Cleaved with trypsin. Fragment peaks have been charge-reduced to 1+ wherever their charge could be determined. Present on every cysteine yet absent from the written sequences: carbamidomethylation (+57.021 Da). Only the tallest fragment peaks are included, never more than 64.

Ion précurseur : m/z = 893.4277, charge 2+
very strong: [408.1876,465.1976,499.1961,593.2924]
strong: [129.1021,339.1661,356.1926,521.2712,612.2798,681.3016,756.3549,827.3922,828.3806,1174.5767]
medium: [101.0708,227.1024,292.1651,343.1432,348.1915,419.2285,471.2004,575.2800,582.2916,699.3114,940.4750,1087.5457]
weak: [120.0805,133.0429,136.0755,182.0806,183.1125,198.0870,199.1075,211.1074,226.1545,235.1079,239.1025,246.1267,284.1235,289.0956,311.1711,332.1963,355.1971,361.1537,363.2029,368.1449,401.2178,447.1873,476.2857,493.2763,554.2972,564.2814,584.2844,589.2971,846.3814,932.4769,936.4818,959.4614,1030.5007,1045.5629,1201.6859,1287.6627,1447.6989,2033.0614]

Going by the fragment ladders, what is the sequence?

Precursor at m/z 893.4277 and 2+, hence neutral mass 1784.841 Da.

y series, read from the C-terminus, beginning at water plus a proton (19.018):
y1 182.0806: +163.0628 = Y
y2 239.1025: +57.0219 = G
y3 368.1449: +129.0424 = E
y4 465.1976: +97.0527 = P
y5 593.2924: +128.0948 = K
y6 756.3549: +163.0625 = Y
y7 827.3922: +71.0373 = A
y8 940.4750: +113.0828 = L/I
y9 1087.5457: +147.0707 = F
y10 1174.5767: +87.0310 = S
y11 1287.6627: +113.0860 = L/I
y12 1447.6989: +160.0362 = C(+57.02)
From: last y ion; to: whole peptide (MH+); difference: 338.15 = a gap, not read here

b ions read from the N-terminal end; the starting point is a proton (1.007):
b(n) 211.1074: +210.1001 = a gap, not read here
b(n) 339.1661: +128.0587 = Q
b(n) 499.1961: +160.0300 = C(+57.02)
b(n) 612.2798: +113.0837 = L/I
b(n) 699.3114: +87.0316 = S
b(n) 846.3814: +147.0700 = F
b(n) 959.4614: +113.0800 = L/I
b(n) 1030.5007: +71.0393 = A

These singly charged ions give only part of the sequence: <210.1001>QCLSFLAYKPEGY. Any L could be I.

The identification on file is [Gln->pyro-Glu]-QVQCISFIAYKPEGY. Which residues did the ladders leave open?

[Gln->pyro-Glu]-QV accounts for the 210.1001 gap (calc. 210.100).
The whole peptide comes to 1784.844 Da, against 1784.841 measured.

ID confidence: 0.99
What each peak is:
y(4)	465.1976
b(4)	499.1961
y(5)	593.2924
b(3)	339.1661
y(10)	1174.5767
b(6)-H2O	681.3016
y(7)	827.3922
b(5)	612.2798
y(6)	756.3549
y(8)	940.4750
b(6)	699.3114
int(PE)	227.1024
int(YK)	292.1651
int(SFIA)	419.2285
y(9)	1087.5457
int(ISF)	348.1915
a(4)	471.2004
int(CIS-H2O)	343.1432
y(5)-H2O	575.2800
imm(Q)	101.0708
b(8)	959.4614
a(5)	584.2844
y(11)	1287.6627
imm(Y)	136.0755
int(CIS)	361.1537
y(2)	239.1025
imm(F)	120.0805
int(PE-CO)	199.1075
int(PEG)	284.1235
y(1)	182.0806
imm(C(cam))	133.0429
b(2)	211.1074
int(FIA)	332.1963
int(AYK)	363.2029
b(9)	1030.5007
a(3)	311.1711
int(IAYK)	476.2857
y(12)	1447.6989
y(4)-H2O	447.1873
int(SF)	235.1079
int(QC)	289.0956
a(2)	183.1125
b(7)	846.3814
y(3)	368.1449
int(KP)	226.1545
int(KPE)	355.1971